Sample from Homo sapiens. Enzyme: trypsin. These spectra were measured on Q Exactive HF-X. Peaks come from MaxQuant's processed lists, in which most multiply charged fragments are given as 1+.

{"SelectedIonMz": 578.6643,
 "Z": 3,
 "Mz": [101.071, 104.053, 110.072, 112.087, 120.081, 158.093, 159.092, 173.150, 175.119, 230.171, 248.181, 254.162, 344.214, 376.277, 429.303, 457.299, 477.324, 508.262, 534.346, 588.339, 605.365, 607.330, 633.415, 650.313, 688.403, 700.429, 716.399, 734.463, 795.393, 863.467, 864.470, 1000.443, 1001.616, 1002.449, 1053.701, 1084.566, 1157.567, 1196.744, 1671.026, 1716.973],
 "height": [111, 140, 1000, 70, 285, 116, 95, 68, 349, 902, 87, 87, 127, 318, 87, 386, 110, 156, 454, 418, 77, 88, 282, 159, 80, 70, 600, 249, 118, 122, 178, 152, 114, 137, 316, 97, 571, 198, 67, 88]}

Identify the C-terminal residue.
Residue: lysine (K).

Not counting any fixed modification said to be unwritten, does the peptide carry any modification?
Yes, the peptide is modified: a TMT 6/10/11-plex tag on the N-terminus and a TMT 6/10/11-plex tag on K11.

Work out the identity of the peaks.
imm. Q at 101.07, imm. M at 104.05, imm. H at 110.07, imm. F at 120.08, whole tag at 230.17, b_1 at 344.21, y_1 at 376.28, a_2 at 429.30, b_2 at 457.30, y_2 at 477.32, y_3 at 534.35, b_3 at 588.34, y_4 at 633.42, a_4 at 688.40, b_4 at 716.40, y_5 at 734.46, b_5 at 863.47

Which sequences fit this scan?
[+229.1629]-NLMQFHTVGTK[+229.1629] [99%]

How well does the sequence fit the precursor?
m/z (calc) = 578.6639; error = +0.6 ppm.

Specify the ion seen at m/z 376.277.
m/z 376.277 is y_1: the last residue (K), charge 1+.

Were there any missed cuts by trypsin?
No missed cleavages.